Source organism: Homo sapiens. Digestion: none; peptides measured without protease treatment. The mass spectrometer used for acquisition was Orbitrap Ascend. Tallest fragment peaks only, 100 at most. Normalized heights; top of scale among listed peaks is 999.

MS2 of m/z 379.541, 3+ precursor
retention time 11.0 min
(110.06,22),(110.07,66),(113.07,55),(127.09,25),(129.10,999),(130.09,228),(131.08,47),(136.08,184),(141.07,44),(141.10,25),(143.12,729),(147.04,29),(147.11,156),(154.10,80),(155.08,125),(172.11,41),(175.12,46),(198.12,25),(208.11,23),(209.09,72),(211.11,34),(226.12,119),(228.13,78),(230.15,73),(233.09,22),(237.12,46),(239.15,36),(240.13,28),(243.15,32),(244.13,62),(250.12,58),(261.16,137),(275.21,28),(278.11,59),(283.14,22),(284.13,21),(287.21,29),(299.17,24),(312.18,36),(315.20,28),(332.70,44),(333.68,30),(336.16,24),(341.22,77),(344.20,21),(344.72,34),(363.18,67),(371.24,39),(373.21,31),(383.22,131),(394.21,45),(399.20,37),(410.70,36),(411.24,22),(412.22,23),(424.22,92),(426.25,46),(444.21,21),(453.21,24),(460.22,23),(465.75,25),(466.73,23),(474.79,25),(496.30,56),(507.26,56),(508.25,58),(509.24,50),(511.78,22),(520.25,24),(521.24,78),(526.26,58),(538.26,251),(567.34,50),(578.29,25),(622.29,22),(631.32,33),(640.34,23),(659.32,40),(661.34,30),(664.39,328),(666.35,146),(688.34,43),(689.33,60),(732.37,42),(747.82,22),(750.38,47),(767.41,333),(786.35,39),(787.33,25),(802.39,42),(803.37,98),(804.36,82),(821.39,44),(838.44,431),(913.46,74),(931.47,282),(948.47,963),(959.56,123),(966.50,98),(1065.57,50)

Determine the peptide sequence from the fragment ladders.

From precursor m/z 379.541 and charge 3+, the neutral mass comes to 1135.601 Da.

y fragments, read from the C-terminus, starting with one water and one proton (19.018):
y1 147.11: +128.09 = K
y2 261.16: +114.05 = N
y3 424.22: +163.06 = Y
y4 538.26: +114.04 = N
y5 666.35: +128.09 = K
y6 767.41: +101.06 = T
y7 838.44: +71.03 = A
y8 966.50: +128.06 = Q
y9 1065.57: +99.07 = V
MH+ exceeds the last y ion by 71.04, corresponding to A

Sequence matched: AVQATKNYNK (theoretical mass 1135.599 Da).

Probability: 99%
Interpreted peaks:
129.10,y1-18
143.12,a2
838.44,y7
767.41,y6
538.26,y4
130.09,y1-17
136.08,immonium Y
147.11,y1
666.35,y5
261.16,y2
966.50,y8
424.22,y3
228.13,int(VQ)
521.24,y4-17
230.15,int(TK)
244.13,y2-17
278.11,int(NY)
250.12,int(NY-28)
1065.57,y9
750.38,y6-17
131.08,y2^2
243.15,y2-18
333.68,y5^2
520.25,y4-18
299.17,b3